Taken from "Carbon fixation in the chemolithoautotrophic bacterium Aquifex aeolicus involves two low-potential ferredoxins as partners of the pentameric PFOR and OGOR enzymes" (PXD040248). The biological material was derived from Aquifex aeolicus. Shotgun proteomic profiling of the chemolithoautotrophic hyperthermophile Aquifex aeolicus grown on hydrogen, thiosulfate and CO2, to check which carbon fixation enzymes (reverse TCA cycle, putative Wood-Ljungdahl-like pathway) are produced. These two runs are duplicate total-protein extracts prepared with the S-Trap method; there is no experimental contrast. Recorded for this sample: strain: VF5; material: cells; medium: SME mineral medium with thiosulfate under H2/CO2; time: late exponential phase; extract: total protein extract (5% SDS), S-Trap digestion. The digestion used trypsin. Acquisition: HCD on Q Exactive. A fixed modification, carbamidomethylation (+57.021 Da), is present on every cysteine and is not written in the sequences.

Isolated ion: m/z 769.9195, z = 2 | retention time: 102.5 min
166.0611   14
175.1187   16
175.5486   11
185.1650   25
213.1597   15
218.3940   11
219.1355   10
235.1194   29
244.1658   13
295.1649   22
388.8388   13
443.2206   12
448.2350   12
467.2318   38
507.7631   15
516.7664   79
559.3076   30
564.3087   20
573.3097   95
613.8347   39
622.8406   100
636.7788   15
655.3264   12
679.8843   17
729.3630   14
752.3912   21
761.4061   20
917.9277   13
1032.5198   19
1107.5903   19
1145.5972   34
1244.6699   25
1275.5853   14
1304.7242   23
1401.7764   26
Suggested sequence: HPEQRAVDVIVLY
Confidence: secure
Runners-up: none
Mods: none
Chemical formula: C70H111N19O20
Precursor mass error: -0.5 ppm
Intensity explained: 70%
Protein: Peptidoglycan associated lipoprotein (pal, O67903)
Location: 191-203
Observed mass: 1537.824 Da
Order not fixed by the main ion series: E3-D8, L12-Y13
Fragment assignments:
- int VI-CO, 185.17
- int VI, 213.16
- b2, 235.12
- y2, 295.16
- b8++, 467.23
- b9-H2O++, 507.76
- b9++, 516.77
- b10-H2O++, 564.31
- b10++, 573.31
- b11-H2O++, 613.83
- b11++, 622.84
- precursor-NH3++, 761.41
- b9, 1032.52
- b10, 1145.60
- b11, 1244.67
- y11, 1304.72
- y12, 1401.78